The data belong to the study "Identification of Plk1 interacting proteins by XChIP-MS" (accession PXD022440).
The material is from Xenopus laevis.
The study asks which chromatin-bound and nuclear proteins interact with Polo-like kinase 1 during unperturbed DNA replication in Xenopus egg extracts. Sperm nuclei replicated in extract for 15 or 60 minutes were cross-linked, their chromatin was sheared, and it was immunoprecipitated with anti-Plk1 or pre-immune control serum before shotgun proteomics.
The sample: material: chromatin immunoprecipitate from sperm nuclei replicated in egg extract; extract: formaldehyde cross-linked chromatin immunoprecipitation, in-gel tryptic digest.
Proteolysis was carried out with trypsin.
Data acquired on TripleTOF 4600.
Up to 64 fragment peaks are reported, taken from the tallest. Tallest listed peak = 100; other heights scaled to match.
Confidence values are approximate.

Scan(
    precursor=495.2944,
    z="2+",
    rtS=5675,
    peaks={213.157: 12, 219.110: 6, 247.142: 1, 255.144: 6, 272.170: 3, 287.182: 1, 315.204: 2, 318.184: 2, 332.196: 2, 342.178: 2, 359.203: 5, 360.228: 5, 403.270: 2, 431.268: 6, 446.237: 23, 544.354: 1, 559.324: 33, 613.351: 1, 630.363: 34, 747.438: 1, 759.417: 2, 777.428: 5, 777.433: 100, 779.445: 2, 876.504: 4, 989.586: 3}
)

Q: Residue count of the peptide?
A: 9 amino acid residues.

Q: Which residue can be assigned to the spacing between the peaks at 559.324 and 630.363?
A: Delta = 71.039; match: alanine (A) (residue mass 71.037).

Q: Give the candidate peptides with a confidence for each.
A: LVFALSSPR
Posterior probability: 99%

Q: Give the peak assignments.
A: y2 = 272.17, y3 = 359.20, y4 = 446.24, y5 = 559.32, y6 = 630.36, y7 = 777.43, y8 = 876.50, b2 = 213.16, b3 = 360.23, b4 = 431.27, b5 = 544.35, y2-NH3 = 255.14, y3-NH3 = 342.18, y7-H2O = 759.42, a4 = 403.27, prec = 989.59, internal VFA = 318.18, internal FAL = 332.20

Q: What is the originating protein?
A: Vitellogenin-A2 (P18709), residues 1472 to 1480 (shared; other genes: 2).

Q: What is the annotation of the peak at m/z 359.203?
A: m/z 359.203 corresponds to y3, i.e. the last 3 residues (SPR), charge 1+.